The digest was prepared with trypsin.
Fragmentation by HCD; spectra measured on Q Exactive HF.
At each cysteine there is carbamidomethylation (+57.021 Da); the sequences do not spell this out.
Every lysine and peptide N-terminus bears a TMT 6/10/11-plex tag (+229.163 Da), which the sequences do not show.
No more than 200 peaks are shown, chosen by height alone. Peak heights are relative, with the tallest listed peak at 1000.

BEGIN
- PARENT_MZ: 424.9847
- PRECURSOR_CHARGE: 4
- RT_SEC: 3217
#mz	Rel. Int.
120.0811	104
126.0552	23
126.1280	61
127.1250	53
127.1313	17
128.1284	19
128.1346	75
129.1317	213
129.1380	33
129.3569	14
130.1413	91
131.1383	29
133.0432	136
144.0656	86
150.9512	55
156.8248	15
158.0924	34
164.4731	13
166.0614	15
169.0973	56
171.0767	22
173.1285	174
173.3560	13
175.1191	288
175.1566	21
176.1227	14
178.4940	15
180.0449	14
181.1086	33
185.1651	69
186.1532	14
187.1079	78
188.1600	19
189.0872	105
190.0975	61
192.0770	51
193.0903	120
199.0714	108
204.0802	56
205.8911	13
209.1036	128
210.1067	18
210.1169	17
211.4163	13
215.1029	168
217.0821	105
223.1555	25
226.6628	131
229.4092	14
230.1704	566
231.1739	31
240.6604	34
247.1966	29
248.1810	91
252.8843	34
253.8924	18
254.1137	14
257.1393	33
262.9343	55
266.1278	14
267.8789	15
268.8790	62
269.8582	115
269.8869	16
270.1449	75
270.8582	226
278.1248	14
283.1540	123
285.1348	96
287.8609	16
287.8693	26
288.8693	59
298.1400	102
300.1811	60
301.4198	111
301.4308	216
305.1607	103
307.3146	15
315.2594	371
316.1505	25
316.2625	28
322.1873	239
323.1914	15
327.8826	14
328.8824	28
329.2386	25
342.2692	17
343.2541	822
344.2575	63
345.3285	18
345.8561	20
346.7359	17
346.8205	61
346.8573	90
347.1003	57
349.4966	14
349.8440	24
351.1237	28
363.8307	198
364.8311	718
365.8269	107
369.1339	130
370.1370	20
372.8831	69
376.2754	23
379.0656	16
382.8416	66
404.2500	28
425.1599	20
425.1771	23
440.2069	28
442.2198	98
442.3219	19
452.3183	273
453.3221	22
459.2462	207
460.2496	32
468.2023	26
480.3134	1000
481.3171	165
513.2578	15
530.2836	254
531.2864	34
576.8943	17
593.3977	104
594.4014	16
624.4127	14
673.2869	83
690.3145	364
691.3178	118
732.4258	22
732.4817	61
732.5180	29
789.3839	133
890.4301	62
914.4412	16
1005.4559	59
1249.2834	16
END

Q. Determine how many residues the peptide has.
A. The peptide is 12 residues long.

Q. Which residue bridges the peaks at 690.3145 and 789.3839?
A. The peaks are 99.0694 apart, matching valine (V) with residue mass 99.0684.

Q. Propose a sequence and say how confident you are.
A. LHIVDTVCAHFR
Probability correct: 99%

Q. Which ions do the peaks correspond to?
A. imm(F) (120.08); reporter ion (126.13); reporter ion (127.13); reporter ion (127.13); reporter ion (128.13); reporter ion (128.13); reporter ion (129.13); reporter ion (129.14); reporter ion (130.14); reporter ion (131.14); imm(C(cam)) (133.04); y1-NH3 (158.09); y1 (175.12); y1 iso1 (176.12); internal-AH-CO (181.11); internal-VD-CO (187.11); internal-DT-CO (189.09); internal-DT-H2O (199.07); internal-AH (209.10); internal-AH iso1 (210.11); internal-VD (215.10); internal-DT (217.08); tag ion (230.17); tag ion iso1 (231.17); b2 2+ (240.66); internal-HF-CO (257.14); internal-HF (285.13); internal-VDT-H2O (298.14); y2-NH3 (305.16); a1 (315.26); internal-VDT (316.15); a1 iso1 (316.26); y2 (322.19); y2 iso1 (323.19); b1 (343.25); b1 iso1 (344.26); b4 2+ (346.74); internal-CAH (369.13); internal-CAH iso1 (370.14); b5 2+ (404.25); y3-NH3 (442.22); a2 (452.32); a2 iso1 (453.32); y3 (459.25); y3 iso1 (460.25); internal-VCAH (468.20); b2 (480.31); b2 iso1 (481.32); y4-NH3 (513.26); y4 (530.28); y4 iso1 (531.29); b3 (593.40); b3 iso1 (594.40); y5-NH3 (673.29); y5 (690.31); y5 iso1 (691.32); y6 (789.38); y7 (890.43); y8 (1005.46)